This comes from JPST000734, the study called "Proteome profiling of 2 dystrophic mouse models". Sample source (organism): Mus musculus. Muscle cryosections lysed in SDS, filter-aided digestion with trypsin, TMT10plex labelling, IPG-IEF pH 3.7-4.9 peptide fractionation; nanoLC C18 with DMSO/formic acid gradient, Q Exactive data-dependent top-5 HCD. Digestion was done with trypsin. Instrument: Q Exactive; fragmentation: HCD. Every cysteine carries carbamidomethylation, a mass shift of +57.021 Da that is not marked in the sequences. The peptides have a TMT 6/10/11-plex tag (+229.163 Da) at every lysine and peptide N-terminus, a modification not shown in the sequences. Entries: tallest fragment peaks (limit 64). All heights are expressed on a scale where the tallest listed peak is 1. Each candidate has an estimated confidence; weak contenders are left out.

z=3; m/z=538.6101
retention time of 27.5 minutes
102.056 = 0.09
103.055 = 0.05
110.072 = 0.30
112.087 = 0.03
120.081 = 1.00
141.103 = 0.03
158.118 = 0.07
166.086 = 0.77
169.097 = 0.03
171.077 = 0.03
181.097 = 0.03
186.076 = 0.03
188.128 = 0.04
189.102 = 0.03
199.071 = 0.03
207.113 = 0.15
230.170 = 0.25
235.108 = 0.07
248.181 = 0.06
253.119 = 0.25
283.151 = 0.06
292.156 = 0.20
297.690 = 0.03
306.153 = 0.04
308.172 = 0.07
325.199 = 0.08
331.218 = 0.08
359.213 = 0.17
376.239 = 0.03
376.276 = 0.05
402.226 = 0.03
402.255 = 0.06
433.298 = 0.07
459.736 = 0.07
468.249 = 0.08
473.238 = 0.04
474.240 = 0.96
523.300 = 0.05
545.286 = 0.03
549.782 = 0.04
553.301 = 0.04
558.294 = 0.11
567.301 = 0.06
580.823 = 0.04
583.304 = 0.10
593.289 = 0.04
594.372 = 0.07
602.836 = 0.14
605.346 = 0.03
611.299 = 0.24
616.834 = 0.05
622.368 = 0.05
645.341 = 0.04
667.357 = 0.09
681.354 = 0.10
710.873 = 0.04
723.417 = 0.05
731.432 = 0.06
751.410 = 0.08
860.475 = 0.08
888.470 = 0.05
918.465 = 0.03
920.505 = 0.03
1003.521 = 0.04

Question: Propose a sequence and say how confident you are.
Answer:
1) EDHPARPTVESF (99%)

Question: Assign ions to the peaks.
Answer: 102.056 -> imm. E, 110.072 -> imm. H, 112.087 -> imm. R-17, 120.081 -> imm. F, 141.103 -> PA-28 internal, 166.086 -> y1, 169.097 -> PA internal, 230.170 -> cleaved tag, 235.108 -> y2-18, 253.119 -> y2, 306.153 -> b3(2+), 325.199 -> PAR internal, 331.218 -> a1, 359.213 -> b1, 459.736 -> b6-17(2+), 468.249 -> b6(2+), 474.240 -> b2, 523.300 -> PARPT internal, 558.294 -> b8-18(2+), 567.301 -> b8(2+), 583.304 -> a3, 593.289 -> b3-18, 611.299 -> b3, 616.834 -> b9(2+), 622.368 -> PARPTV internal, 681.354 -> b10(2+), 918.465 -> b6-17, 1003.521 -> y9

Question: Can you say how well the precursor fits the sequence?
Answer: Theoretical m/z 538.6089; mass error +2.3 ppm.

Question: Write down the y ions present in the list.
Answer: y1, y2 and y9.